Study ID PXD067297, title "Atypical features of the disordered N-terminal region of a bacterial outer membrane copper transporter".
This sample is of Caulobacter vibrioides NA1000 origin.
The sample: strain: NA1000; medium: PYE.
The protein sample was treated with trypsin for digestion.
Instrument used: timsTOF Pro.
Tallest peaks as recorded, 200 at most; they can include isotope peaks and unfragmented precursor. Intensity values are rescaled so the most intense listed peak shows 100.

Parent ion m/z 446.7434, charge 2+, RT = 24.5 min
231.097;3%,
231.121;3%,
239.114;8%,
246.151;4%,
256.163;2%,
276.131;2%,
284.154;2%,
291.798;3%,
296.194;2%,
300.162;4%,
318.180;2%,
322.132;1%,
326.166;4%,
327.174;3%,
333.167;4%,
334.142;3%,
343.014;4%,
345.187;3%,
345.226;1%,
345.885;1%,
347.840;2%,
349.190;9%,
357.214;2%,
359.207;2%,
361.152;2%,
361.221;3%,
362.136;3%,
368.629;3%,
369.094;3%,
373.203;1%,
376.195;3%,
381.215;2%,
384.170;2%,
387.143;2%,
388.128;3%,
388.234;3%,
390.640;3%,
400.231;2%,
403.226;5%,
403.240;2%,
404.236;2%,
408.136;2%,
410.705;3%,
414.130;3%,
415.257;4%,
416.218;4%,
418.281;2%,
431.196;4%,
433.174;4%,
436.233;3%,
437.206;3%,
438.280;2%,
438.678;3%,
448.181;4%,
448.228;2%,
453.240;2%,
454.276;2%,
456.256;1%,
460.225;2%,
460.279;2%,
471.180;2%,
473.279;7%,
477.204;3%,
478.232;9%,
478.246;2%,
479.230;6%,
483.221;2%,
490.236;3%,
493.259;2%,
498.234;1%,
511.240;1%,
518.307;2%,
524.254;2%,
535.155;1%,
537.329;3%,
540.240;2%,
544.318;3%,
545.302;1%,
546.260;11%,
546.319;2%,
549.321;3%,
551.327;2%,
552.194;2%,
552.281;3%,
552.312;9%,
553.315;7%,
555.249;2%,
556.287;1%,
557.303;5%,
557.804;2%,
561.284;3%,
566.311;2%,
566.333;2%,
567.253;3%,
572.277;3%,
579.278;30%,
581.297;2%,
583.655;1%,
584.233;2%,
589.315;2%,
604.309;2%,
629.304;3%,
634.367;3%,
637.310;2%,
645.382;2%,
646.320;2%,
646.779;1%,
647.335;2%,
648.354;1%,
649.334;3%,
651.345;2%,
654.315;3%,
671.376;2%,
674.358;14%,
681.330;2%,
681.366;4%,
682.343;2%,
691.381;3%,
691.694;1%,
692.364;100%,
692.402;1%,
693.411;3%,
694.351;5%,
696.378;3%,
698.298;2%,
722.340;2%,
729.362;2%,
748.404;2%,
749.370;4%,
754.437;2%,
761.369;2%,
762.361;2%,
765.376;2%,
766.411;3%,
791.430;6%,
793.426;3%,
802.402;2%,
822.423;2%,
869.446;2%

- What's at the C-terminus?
  Lysine, written K.

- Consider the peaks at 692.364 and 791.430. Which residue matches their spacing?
  The match is valine (V): gap 99.066, residue mass 99.068.

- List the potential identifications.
  TVLTEMAK
Conf.: confident, 99%

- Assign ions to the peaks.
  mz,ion
349.190,y3
478.232,y4
579.278,y5
692.364,y6
791.430,y7
415.257,b4
460.225,y4-H2O
674.358,y6-H2O
296.194,b3-H2O
362.136,internal TEM
433.174,internal TEMA

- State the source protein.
  Uncharacterized protein (CCNA_00877, A0A0H3C4U2), residues 102 to 109.